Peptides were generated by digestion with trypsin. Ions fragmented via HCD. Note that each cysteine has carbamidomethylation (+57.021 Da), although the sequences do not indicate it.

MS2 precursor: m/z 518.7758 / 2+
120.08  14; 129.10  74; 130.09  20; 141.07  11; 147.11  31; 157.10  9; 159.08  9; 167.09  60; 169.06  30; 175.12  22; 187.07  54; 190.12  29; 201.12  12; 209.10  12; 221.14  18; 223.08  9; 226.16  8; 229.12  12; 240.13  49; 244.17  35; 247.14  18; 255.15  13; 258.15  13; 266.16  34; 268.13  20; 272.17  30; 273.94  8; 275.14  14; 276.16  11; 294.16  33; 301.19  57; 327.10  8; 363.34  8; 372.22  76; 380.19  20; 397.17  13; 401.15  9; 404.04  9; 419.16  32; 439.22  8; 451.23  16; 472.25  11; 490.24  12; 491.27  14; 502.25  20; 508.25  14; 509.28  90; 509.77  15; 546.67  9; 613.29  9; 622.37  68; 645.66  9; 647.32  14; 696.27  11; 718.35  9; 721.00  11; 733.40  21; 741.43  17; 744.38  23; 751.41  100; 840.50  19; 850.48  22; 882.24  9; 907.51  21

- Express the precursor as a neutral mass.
  1035.537 Da. Working: subtract the proton mass 1.00728 from the m/z, then multiply by 2.

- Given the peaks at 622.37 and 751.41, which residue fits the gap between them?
  That is a gap of 129.04, so it matches glutamate (E) (residue mass 129.04).

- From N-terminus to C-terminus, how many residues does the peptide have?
  It has 10 residues.

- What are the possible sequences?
  EGVELHAGPK
Conf.: 99%
Not ruled out: nothing close

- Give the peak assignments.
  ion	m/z
y1-H2O	129.10
y1-NH3	130.09
y1	147.11
GV internal	157.10
a2	159.08
b2-H2O	169.06
b2	187.07
VE-CO internal	201.12
HA internal	209.10
y2-H2O	226.16
VE internal	229.12
y2	244.17
y5++	255.15
a3	258.15
b3-H2O	268.13
y3	301.19
y4	372.22
ELH internal	380.19
b4-H2O	397.17
ELHA internal	451.23
y5	509.28
p-H2O++	509.77
y6	622.37
b6-H2O	647.32
b7-H2O	718.35
y7-H2O	733.40
y7	751.41
y8	850.48
y9	907.51